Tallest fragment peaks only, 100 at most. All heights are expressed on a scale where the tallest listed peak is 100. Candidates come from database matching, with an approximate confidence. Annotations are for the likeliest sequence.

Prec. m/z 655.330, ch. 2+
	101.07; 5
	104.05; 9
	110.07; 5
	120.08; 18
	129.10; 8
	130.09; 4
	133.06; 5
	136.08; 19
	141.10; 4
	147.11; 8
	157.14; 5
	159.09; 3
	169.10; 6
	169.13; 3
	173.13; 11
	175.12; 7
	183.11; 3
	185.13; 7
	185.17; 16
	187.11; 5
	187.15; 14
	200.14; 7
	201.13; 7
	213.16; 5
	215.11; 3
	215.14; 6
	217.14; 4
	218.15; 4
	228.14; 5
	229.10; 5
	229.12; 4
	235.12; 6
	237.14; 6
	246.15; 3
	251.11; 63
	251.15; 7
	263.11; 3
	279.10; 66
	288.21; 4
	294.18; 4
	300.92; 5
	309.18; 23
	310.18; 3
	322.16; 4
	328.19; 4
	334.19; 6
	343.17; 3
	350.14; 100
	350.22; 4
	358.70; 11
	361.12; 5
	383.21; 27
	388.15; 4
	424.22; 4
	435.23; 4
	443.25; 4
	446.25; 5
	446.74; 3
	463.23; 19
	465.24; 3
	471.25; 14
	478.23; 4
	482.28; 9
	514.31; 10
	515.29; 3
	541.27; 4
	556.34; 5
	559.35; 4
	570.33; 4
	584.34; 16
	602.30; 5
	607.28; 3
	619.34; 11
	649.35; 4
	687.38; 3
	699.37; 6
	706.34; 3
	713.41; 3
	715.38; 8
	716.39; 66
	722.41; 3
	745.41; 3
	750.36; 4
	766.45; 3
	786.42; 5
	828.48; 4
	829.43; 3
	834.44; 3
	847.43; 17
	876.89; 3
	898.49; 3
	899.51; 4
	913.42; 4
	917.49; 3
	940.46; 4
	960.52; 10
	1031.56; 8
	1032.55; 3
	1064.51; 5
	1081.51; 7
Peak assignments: b3 at 350.14 | b2 at 279.10 | y6 at 716.39 | a2 at 251.11 | y3 at 383.21 | b4 at 463.23 | immonium Y at 136.08 | y7 at 847.43 | int(PHVHI) at 584.34 | int(PHVH) at 471.25 | y5 at 619.34 | y6(2+) at 358.70 | y8 at 960.52 | y4 at 482.28 | immonium M at 104.05 | y9 at 1031.56 | int(AL) at 185.13 | int(PH) at 235.12 | int(PHV) at 334.19 | y6-NH3 at 699.37 | int(HV) at 237.14 | y2-H2O at 228.14 | immonium H at 110.07 | int(AL-CO) at 157.14 | b9 at 1064.51 | y1 at 133.06 | y2-NH3 at 229.12 | y7(2+) at 424.22 | int(VHI) at 350.22 | a4 at 435.23 | y2 at 246.15 | int(MPHV) at 465.24
Suggested sequence: DYALMPHVHIN, high
Modified residues: none
Elemental formula: C59H88N16O16S
Monoisotopic mass: 1308.6285 Da
Share of listed intensity explained: 60%
Backbone bonds with an ion: 9 of 10
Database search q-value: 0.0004
Stretches of unproven order: D1-Y2

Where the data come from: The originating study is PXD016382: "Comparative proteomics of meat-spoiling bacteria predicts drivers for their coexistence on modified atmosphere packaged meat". Proteolytic enzyme: trypsin. Run on Q Exactive HF-X, fragmented with HCD.